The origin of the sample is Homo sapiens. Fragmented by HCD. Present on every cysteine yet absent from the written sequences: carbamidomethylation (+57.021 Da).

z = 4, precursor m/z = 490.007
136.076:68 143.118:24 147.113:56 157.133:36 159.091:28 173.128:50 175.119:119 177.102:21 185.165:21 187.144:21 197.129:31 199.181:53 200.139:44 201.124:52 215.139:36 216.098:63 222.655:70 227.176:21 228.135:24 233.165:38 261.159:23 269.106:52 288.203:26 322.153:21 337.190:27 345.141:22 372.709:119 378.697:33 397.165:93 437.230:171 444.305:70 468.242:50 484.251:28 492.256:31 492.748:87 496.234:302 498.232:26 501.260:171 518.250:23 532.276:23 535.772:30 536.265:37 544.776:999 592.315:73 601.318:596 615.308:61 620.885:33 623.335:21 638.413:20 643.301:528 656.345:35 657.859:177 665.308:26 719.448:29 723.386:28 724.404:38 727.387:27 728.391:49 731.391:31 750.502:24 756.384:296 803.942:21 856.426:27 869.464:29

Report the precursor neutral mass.
The calculation (m/z − 1.00728) × 4 returns 1955.999 Da.

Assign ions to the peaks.
544.776: y10++
601.318: y11++
643.301: b6
496.234: b5
756.384: b7
657.859: y12++
501.260: y9++
437.230: y8++
175.119: y1
372.709: y7++
397.165: b4
492.748: y9-NH3++
592.315: y11-H2O++
444.305: y3
222.655: y3++
216.098: int(SQ)
615.308: a6
199.181: int(LL-CO)
269.106: b2
201.124: int(LS)
173.128: int(LS-CO)
728.391: a7
233.165: int(FL-CO)
536.265: y10-NH3++
656.345: y6-NH3
378.697: b7++
731.391: y13++
492.256: y9-H2O++
535.772: y10-H2O++
869.464: b8
856.426: y8-NH3
727.387: y7-NH3
337.190: y6++
228.135: int(GAV)
261.159: int(FL)
345.141: int(SQE)
227.176: int(LL)
322.153: b6++

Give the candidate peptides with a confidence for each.
HMGAVFLLSQEAGGDLRR
Assignment confidence: 0.99

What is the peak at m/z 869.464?
The peak at m/z 869.464 is the ion b8, which here means the first 8 residues (HMGAVFLL), charge 1+.

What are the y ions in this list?
y1, y3, y6, y7, y8, y9, y10, y11, y12 and y13.

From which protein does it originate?
Integrin alpha-3 (ITGA3, P26006), residues 277 to 294.